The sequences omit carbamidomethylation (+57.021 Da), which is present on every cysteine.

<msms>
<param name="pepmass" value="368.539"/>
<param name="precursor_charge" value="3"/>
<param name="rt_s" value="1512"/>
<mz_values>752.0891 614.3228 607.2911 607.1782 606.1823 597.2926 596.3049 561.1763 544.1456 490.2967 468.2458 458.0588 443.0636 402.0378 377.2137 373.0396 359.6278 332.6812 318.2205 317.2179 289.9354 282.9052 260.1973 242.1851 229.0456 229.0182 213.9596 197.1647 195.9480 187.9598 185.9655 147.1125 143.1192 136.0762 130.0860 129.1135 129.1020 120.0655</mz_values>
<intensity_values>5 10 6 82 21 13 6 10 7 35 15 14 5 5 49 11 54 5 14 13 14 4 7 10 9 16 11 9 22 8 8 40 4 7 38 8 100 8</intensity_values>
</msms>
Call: KLENELRTT
Assignment confidence: high, 98%
Runners-up: -
Mods: none | Share of listed intensity explained: 20% | Bond coverage: 4 of 8 | Source protein: Neurofilament light polypeptide (NEFL, P07196) | Species: Homo sapiens | Residues whose order the peaks leave open: K1-L2, E3-E5, R7-T8
Peak identities: y1 120.07; R immonium 129.11; b2 242.19; y3 377.21; b4-NH3 468.25; y4 490.30; b5-H2O 596.30; b5-NH3 597.29

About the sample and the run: Source organism: Homo sapiens. Recorded for this sample: material: frontal cortex; clinical group: Alzheimer's disease. The digesting enzyme was Lys-N. Peptides were fragmented with HCD and the spectra were recorded on Orbitrap Eclipse.